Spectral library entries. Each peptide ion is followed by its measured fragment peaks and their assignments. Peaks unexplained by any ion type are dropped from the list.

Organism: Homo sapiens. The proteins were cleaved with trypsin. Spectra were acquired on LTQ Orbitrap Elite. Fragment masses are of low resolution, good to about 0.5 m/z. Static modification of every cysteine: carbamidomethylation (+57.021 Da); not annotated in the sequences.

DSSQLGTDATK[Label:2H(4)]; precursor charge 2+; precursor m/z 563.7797
175.06 2 a2
185.17 3 b2-H2O
252.24 3 y2
270.12 10 y5++
355.20 4 y7++
400.12 5 b4-H2O
418.17 5 b4
438.28 6 y4
453.79 16 y9-H2O++
462.64 11 y9++
531.28 21 b5
554.41 100 parent-H2O++
596.29 43 y6
661.35 7 a7
709.41 19 y7
837.46 3 y8
857.41 2 b9-H2O
924.46 4 y9
976.49 3 b10
Confidence: confident, 99%

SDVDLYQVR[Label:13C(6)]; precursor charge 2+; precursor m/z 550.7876
175.04 3 a2
180.97 9 y1
202.96 9 b2
280.10 15 y2
302.06 13 b3
399.09 6 b4-H2O
408.24 37 y3
417.11 15 b4
449.73 29 y7++
502.21 17 a5
530.17 58 b5
541.44 96 parent-H2O++
571.32 100 y4
684.45 29 y5
693.25 29 b6
799.46 74 y6
800.48 13 y6 13C
803.27 3 b7-H2O
821.37 14 b7
822.39 5 b7 13C
898.54 18 y7
899.49 6 y7 13C
902.37 3 b8-H2O
920.42 13 b8
921.35 4 b8 13C
Confidence: confident, 99%

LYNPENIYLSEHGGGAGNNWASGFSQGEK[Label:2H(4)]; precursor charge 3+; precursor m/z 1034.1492
827.32 2 b7-NH3
843.39 5 y8
883.22 2 y18++
904.57 8 y26+++
914.45 4 y9
942.52 16 y27+++
1129.50 18 b21++ or y22++
1185.81 4 y23++
1242.53 2 y24++
1307.35 3 y25++
1356.07 100 y26++
1413.11 36 y27++
Confidence: confident, 99%

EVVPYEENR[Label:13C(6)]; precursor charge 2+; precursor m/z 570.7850
201.05 6 a2
211.01 3 b2-H2O
229.04 10 b2
277.16 2 y2-H2O
310.13 8 b3-H2O
328.16 11 b3
407.22 79 y6++ or b4-H2O
424.31 5 y3
456.77 15 y7++
553.56 31 y4
561.54 100 parent-H2O++
716.48 3 y5
813.42 73 y6
814.45 9 y6 13C
846.39 6 b7
847.47 3 b7 13C
895.43 5 y7-NH3
912.49 11 y7
Confidence: confident, 99%

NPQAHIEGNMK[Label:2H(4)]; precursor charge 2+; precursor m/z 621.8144
322.10 3 b3-H2O
340.10 3 b3
394.17 2 b4-NH3
411.08 2 b4
453.26 8 y4
454.25 2 y4 13C
507.73 25 y9-H2O++ or y9-NH3++
516.43 9 y9++
564.96 36 y10++
613.26 100 parent-H2O++
661.28 4 b6
662.15 2 b6 13C
790.41 4 b7
791.36 2 b7 13C
832.45 12 y7
833.48 6 y7 13C
903.48 12 y8
904.50 6 y8 13C
Confidence: confident, 99%